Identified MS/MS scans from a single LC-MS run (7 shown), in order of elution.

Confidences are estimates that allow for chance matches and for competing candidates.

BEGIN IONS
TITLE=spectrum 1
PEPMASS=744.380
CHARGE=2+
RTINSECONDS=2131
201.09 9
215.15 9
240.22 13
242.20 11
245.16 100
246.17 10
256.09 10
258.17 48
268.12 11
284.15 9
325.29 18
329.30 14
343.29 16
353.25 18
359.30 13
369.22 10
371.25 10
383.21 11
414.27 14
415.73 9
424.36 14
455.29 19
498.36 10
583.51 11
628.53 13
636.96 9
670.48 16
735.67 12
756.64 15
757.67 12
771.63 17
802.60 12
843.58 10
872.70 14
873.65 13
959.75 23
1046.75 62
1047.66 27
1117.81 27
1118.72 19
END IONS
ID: EGALASSTTSKPLPE
ID confidence: 99%
Other possibilities: none in contention
Mods: none; Formula: C63H106N16O25; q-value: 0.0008; Observed mass: 1486.745 Da; Cleavage: one end was not made by the enzyme
Fragment assignments: 240.22 = b3-18; 245.16 = y2; 258.17 = b3; 343.29 = a4; 353.25 = b4-18; 371.25 = b4; 414.27 = a5; 424.36 = b5-18; 455.29 = y4; 583.51 = y5; 670.48 = y6; 735.67 = p-18(2+); 771.63 = y7; 872.70 = y8; 959.75 = y9; 1046.75 = y10; 1047.66 = y10 isotope; 1117.81 = y11; 1118.72 = y11 isotope

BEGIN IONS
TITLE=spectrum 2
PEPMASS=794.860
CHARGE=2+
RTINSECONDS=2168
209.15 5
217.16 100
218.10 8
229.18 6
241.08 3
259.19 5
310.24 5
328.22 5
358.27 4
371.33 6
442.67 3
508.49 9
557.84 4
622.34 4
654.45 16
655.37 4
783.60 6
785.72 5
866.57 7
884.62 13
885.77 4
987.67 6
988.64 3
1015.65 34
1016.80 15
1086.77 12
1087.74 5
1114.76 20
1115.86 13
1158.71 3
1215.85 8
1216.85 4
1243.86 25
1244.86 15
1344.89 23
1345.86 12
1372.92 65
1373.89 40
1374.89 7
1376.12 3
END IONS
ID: VDRPADETMVEEPT
ID confidence: 99%
Other possibilities: none in contention
Mods: none; Formula: C65H105N17O27S; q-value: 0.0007; Observed mass: 1587.705 Da; Cleavage: one end was not made by the enzyme
Fragment assignments: 217.16 = y2; 328.22 = y3-18; 371.33 = b3; 508.49 = b9(2+); 654.45 = b6; 655.37 = b6 isotope; 783.60 = b7; 866.57 = b8-18; 884.62 = b8; 885.77 = b8 isotope; 987.67 = a9; 1015.65 = b9; 1016.80 = b9 isotope; 1086.77 = a10; 1114.76 = b10; 1115.86 = b10 isotope; 1215.85 = a11; 1243.86 = b11; 1244.86 = b11 isotope; 1344.89 = a12; 1372.92 = b12; 1373.89 = b12 isotope

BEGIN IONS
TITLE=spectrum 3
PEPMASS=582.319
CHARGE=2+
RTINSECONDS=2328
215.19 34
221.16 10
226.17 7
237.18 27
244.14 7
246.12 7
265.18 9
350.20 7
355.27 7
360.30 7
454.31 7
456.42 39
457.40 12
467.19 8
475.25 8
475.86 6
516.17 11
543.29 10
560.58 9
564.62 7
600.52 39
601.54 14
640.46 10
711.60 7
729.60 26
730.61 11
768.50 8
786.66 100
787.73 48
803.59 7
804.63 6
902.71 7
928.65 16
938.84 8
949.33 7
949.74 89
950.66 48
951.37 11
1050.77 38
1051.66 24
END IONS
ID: ITYGEGSPLVK
ID confidence: 99%
Other possibilities: none in contention
Mods: none; Formula: C53H86N12O17; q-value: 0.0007; Observed mass: 1162.623 Da; Cleavage: one end was not made by the enzyme
Fragment assignments: 215.19 = b2; 246.12 = y2; 350.20 = a3; 360.30 = b3-18; 456.42 = y4; 457.40 = y4 isotope; 543.29 = y5; 564.62 = b5; 600.52 = y6; 601.54 = y6 isotope; 711.60 = y7-18; 729.60 = y7; 730.61 = y7 isotope; 768.50 = y8-18; 786.66 = y8; 787.73 = y8 isotope; 949.74 = y9; 950.66 = y9 isotope; 1050.77 = y10; 1051.66 = y10 isotope

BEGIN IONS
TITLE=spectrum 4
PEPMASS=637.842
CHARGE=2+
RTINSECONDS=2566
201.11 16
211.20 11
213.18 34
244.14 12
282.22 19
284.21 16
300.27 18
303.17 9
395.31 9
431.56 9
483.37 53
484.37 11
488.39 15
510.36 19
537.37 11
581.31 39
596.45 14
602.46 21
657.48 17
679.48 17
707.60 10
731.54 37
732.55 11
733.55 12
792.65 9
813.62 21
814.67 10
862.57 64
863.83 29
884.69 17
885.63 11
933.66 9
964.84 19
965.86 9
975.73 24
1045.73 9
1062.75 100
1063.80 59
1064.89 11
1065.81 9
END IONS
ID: VLSLMENGQGVK
ID confidence: 99%
Other possibilities: none in contention
Mods: none; Formula: C54H95N15O18S; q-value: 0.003; Observed mass: 1273.669 Da; Cleavage: one end was not made by the enzyme
Fragment assignments: 213.18 = b2; 282.22 = b3-18; 300.27 = b3; 395.31 = b4-18; 488.39 = y5; 602.46 = y6; 731.54 = y7; 732.55 = y7 isotope; 862.57 = y8; 975.73 = y9; 1062.75 = y10; 1063.80 = y10 isotope

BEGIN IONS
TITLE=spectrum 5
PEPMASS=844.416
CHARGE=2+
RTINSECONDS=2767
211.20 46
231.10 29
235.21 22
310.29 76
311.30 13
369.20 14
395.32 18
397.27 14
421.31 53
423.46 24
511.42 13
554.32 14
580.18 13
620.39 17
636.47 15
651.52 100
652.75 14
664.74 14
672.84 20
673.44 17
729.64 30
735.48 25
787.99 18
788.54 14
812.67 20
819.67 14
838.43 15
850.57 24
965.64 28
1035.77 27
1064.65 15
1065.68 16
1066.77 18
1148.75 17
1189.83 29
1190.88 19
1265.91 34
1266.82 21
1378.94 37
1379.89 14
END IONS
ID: IPVISNVDAQPHADPD
ID confidence: 99%
Other possibilities: none in contention
Mods: none; Formula: C73H114N20O26; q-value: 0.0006; Observed mass: 1686.817 Da; Cleavage: one end was not made by the enzyme
Fragment assignments: 211.20 = b2; 231.10 = y2; 310.29 = b3; 423.46 = b4; 554.32 = y5; 651.52 = y6; 729.64 = b14(2+); 787.99 = y15(2+); 838.43 = b8; 850.57 = y8; 965.64 = y9; 1064.65 = y10; 1265.91 = y12; 1266.82 = y12 isotope; 1378.94 = y13; 1379.89 = y13 isotope

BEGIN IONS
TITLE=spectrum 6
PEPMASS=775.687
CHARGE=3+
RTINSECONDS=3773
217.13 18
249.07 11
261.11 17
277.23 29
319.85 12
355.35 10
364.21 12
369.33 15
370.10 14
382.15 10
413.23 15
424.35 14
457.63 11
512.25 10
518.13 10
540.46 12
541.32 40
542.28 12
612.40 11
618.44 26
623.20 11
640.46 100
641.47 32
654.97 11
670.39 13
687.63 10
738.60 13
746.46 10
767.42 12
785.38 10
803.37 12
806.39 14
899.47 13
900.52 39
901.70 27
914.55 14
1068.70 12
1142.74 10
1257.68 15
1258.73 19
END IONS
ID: AGHFQVPYLEDPNTGVAM(+15.99)FES
ID confidence: 90%
Other possibilities: none in contention
Mods: oxidation on M18; Formula: C104H149N25O34S; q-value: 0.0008; Observed mass: 2324.039 Da; Cleavage: one end was not made by the enzyme
Fragment assignments: 217.13 = y2-18; 364.21 = y3-18; 369.33 = b7(2+); 382.15 = y3; 413.23 = b4; 541.32 = b5; 542.28 = b5 isotope; 612.40 = a6; 640.46 = b6; 641.47 = b6 isotope; 785.38 = b14(2+); 900.52 = b8; 901.70 = b8 isotope; 1142.74 = b10; 1257.68 = b11

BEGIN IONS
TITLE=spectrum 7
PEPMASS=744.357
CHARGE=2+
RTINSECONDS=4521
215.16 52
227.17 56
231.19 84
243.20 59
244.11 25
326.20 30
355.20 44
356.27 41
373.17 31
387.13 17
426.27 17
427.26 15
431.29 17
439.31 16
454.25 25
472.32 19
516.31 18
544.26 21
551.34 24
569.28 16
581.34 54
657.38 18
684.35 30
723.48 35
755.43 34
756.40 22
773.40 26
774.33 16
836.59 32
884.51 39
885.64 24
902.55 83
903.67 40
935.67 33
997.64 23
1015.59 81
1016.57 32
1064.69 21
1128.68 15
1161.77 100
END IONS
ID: EDQVDDAELLELV
ID confidence: 99%
Other possibilities: none in contention
Mods: none; Formula: C63H102N14O27; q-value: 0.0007; Observed mass: 1486.699 Da; Cleavage: one end was not made by the enzyme
Fragment assignments: 227.17 = b2-18; 231.19 = y2; 355.20 = b3-18; 373.17 = b3; 454.25 = b4-18; 472.32 = b4; 569.28 = b5-18; 684.35 = b6-18; 773.40 = b7; 774.33 = b7 isotope; 902.55 = b8; 903.67 = b8 isotope; 1015.59 = b9; 1016.57 = y9; 1128.68 = b10

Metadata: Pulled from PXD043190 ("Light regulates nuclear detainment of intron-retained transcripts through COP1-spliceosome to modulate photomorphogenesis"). Species: Arabidopsis thaliana. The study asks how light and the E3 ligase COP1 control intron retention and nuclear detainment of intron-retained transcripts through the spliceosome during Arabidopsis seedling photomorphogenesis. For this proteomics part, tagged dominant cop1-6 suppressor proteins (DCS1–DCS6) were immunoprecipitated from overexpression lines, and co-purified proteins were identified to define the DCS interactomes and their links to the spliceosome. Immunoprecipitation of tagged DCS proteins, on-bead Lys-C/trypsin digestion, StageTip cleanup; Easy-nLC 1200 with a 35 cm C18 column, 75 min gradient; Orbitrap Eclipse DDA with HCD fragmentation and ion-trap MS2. Sample conditions: genotype: DCS4 overexpression (Flag tag); treatment: immunoprecipitation bait DCS4 (Flag tag). Proteins were proteolysed with trypsin. The method of fragmentation was HCD. The fragment scans are low resolution (about ±0.5 m/z).